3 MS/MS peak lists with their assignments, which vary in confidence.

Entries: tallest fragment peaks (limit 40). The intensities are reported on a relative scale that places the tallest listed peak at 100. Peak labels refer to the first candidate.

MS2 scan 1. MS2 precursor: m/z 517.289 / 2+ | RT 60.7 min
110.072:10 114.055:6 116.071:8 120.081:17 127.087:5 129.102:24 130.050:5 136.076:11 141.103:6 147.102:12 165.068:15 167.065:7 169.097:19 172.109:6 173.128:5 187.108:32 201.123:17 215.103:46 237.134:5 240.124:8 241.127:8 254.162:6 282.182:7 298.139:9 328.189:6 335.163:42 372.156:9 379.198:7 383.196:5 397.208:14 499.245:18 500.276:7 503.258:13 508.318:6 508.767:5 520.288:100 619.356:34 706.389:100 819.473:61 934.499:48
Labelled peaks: 520.288: y4, 619.356: y5 +V, 706.389: y6 +S, 819.473: y7 +L, 934.499: y8 +D, 215.103: b2 +VD, 328.189: b3 +L, 503.258: y4-NH3, 397.208: b4-H2O, 187.108: a2, 173.128: int(LS-CO), 201.123: int(LS), 254.162: int(PR), 120.081: imm F
Matches:
1) VDLSVPRTF | firm, 99%

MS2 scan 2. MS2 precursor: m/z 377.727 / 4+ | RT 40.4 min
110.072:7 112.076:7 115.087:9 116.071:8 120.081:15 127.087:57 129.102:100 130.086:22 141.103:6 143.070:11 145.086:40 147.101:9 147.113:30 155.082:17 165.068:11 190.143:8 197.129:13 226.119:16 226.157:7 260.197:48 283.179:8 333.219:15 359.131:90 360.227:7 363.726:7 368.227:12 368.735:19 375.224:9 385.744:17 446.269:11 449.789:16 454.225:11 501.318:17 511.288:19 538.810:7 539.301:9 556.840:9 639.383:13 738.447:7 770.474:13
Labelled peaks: 147.113: y1 +K, 260.197: y2 +L, 375.224: y3 +D, 770.474: y7, 385.744: y7++, 449.789: y8++ +K, 333.219: y9+++ +V, 556.840: y10++ +D, 155.082: b2 +GP, 129.102: y1-H2O, 130.086: y1-NH3, 127.087: a2, 283.179: int(KGP)
Matches:
1) GPQIDVKGPKLDLK | tentative, 45%
2) GPQLDVKGPKLDLK | tentative, 45%
3) GPQVDIKGPKLDLK | speculative, 5%

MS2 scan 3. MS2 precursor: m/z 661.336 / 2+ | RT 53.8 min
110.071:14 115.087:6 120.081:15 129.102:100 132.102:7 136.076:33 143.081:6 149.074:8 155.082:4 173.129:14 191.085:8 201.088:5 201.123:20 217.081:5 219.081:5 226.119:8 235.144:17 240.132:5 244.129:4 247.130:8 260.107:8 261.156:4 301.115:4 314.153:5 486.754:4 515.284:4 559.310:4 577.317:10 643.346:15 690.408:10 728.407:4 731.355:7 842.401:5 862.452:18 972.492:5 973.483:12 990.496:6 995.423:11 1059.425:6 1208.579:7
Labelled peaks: 132.102: y1 +L, 247.130: y2 +D, 577.317: y5 +KTT, 690.408: y6 +L, 862.452: y8 +GD, 1208.579: y11 +SMQ, 201.123: b2 +LS, 559.310: y5-H2O, 972.492: y9-H2O, 973.483: y9-NH3, 486.754: y9-H2O++, 314.153: b3-H2O, 173.129: a2, 301.115: int(QGD)
Matches:
1) LSMQGDLKTTDL | firm, 99%

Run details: The sample was sourced from Homo sapiens. Experimental condition: strain: BT245; material: cells; genotype: H3K27M knockout (mutant H3F3A allele disrupted); health: diffuse midline glioma, H3K27-altered; treatment: untreated; medium: tumour stem medium; extract: HLA class I immunoprecipitation (W6/32). The peptides were not produced by a protease digestion step. Acquired on Orbitrap Exploris 480 with HCD.